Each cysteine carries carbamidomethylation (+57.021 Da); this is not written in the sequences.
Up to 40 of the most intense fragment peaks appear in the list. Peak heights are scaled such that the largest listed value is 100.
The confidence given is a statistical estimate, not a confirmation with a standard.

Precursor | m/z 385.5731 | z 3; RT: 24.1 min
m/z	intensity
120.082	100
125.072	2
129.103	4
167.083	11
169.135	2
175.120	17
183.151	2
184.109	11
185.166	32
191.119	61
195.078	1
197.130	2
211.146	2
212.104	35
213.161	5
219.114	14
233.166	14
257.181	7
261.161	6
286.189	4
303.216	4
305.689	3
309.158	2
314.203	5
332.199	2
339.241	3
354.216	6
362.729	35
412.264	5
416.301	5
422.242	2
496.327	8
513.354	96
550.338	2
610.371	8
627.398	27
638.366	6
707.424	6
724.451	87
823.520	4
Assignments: 120.082 = imm(F) | 169.135 = int. VP-CO | 175.120 = y1+ | 183.151 = int. PL-CO | 184.109 = int. PN-CO | 185.166 = int. IV-CO | 191.119 = a2+ | 197.130 = int. VP | 211.146 = int. PL | 212.104 = int. PN | 213.161 = int. IV | 219.114 = b2+ | 233.166 = int. FI-CO | 257.181 = y4++ | 261.161 = int. FI | 286.189 = y2-NH3+ | 303.216 = y2+ | 305.689 = y5-NH3++ | 309.158 = int. PNP | 314.203 = y5++ | 332.199 = b3+ | 339.241 = int. PLK | 354.216 = y6-NH3++ | 362.729 = y6++ | 412.264 = y7++ | 416.301 = y3+ | 422.242 = int. PNPL | 496.327 = y4-NH3+ | 513.354 = y4+ | 550.338 = int. PNPLK | 610.371 = y5-NH3+ | 627.398 = y5+ | 707.424 = y6-NH3+ | 724.451 = y6+ | 823.520 = y7+
Peptide call: AFIVPNPLKR 99%
Mods: none; Chemical formula: C55H91N15O12; Theoretical neutral mass: 1153.6972 Da; Explained intensity: 96%; Neutral mass: 1153.697 Da

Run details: The sample is from Candidatus Kuenenia stuttgartensis. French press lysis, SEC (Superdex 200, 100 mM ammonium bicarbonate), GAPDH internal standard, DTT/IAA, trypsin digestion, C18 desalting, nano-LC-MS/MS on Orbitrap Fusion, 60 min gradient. The sample: run type: fraction series; strain: CSTR1; material: cell extract; extract: size exclusion fraction F3 (0.5 mL); fraction: F3. Proteolysis: trypsin. Acquisition: HCD on Orbitrap Fusion.